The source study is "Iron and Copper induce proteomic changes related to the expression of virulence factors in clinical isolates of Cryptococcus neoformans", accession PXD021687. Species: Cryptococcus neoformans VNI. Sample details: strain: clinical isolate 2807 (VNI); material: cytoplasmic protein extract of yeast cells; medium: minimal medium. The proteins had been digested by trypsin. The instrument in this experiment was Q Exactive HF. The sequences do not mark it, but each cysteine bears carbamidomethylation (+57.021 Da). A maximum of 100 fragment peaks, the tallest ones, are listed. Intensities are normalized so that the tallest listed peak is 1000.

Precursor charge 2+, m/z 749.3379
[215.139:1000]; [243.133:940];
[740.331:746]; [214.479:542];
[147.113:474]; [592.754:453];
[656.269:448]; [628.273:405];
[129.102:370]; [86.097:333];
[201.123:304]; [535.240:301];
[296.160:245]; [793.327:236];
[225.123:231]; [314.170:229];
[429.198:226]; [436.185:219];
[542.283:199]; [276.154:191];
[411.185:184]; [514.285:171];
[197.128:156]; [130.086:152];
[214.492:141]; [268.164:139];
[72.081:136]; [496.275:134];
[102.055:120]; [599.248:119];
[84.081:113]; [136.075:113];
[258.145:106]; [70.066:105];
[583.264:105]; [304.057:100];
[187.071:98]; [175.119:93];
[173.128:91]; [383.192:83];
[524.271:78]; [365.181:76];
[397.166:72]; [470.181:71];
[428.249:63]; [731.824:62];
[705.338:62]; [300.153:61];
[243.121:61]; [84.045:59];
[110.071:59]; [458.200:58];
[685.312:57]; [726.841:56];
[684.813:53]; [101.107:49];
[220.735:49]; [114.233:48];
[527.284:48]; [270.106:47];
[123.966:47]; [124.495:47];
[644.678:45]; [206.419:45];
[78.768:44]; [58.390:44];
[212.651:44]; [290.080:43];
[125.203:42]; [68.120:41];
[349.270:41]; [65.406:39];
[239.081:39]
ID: ELADLYHGYCEK
Chance of being right: 0.99
Lower-ranked matches: none found
Modifications: only the fixed ones | Elemental formula: C66H96N16O22S | Calculated mass: 1496.6606 Da | Precursor mass error: +0.4 ppm | Cleavages seen: 11 of 11 | Source protein: phosphopyruvate hydratase (CNAG_03072, J9VGV0) | Residues: 277-288 | Precursor neutral mass: 1496.661 Da | Residues whose order the peaks leave open: none
Marked peaks: 147.11 = y1+, 276.15 = y2+, 436.19 = y3+, 599.25 = y4+, 656.27 = y5+, 793.33 = y6+, 397.17 = y6++, 535.24 = y8++, 592.75 = y9++, 628.27 = y10++, 684.81 = y11++, 243.13 = b2+, 314.17 = b3+, 429.20 = b4+, 542.28 = b5+, 705.34 = b6+, 129.10 = y1-H2O+, 130.09 = y1-NH3+, 258.15 = y2-H2O+, 470.18 = y7-NH3++, 225.12 = b2-H2O+, 296.16 = b3-H2O+, 411.19 = b4-H2O+, 524.27 = b5-H2O+, 102.06 = a1+, 215.14 = a2+, 514.29 = a5+, 740.33 = precursor-H2O++, 187.07 = int. AD, 290.08 = int. CE, 300.15 = int. LAD, 84.05 = immonium E-H2O, 84.08 = immonium K-NH3, 86.10 = immonium L/I, 101.11 = immonium K, 110.07 = immonium H, 136.08 = immonium Y, 685.31 = y11++ iso1